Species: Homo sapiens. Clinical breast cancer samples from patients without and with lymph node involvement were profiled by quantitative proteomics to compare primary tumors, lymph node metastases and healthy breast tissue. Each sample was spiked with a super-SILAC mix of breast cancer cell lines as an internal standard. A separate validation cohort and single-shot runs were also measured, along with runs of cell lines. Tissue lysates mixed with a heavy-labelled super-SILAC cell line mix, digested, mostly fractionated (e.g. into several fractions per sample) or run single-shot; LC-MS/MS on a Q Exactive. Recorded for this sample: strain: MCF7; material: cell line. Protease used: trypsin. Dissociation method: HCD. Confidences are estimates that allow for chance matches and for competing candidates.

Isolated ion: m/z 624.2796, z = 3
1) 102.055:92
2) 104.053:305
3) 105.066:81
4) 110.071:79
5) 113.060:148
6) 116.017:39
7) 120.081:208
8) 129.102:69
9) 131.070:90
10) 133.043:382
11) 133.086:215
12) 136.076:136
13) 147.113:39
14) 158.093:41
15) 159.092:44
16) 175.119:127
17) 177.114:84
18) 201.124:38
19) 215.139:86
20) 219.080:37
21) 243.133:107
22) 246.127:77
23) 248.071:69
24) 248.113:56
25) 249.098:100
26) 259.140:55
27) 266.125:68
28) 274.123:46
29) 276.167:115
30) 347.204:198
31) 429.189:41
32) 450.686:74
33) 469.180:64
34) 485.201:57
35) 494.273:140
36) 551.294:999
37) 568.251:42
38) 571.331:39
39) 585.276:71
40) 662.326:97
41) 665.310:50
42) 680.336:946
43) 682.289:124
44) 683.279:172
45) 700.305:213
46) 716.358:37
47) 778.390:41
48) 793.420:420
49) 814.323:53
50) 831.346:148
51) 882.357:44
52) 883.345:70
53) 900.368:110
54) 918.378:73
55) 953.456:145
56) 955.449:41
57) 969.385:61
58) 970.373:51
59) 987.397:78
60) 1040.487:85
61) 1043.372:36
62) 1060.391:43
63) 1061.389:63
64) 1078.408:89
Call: QHYGVDMSC[Carbamidomethyl]LEGFATR
Posterior probability: 99%
Modifications: carbamidomethylation on C9 | Taxon: Homo sapiens | Neutral mass: 1869.817 Da
Peak identities: {"175.119": "y1", "276.167": "y2", "347.204": "y3", "494.273": "y4", "551.294": "y5", "680.336": "y6", "793.420": "y7", "953.456": "y8", "1040.487": "y9", "266.125": "b2", "429.189": "b3", "585.276": "b5", "700.305": "b6", "831.346": "b7", "918.378": "b8", "1078.408": "b9", "158.093": "y1-NH3", "259.140": "y2-NH3", "662.326": "y6-H2O", "248.113": "b2-H2O", "249.098": "b2-NH3", "469.180": "b4-NH3", "568.251": "b5-NH3", "682.289": "b6-H2O", "683.279": "b6-NH3", "814.323": "b7-NH3", "900.368": "b8-H2O", "450.686": "b8-H2O^2+", "1060.391": "b9-H2O", "1061.389": "b9-NH3", "215.139": "int LE-CO", "219.080": "int MS", "243.133": "int LE", "246.127": "int C[Carbamidomethyl]L-CO", "248.071": "int SC[Carbamidomethyl]", "274.123": "int C[Carbamidomethyl]L", "102.055": "Imm-E", "104.053": "Imm-M", "110.071": "Imm-H", "120.081": "Imm-F", "133.043": "Imm-C(cam)", "136.076": "Imm-Y"}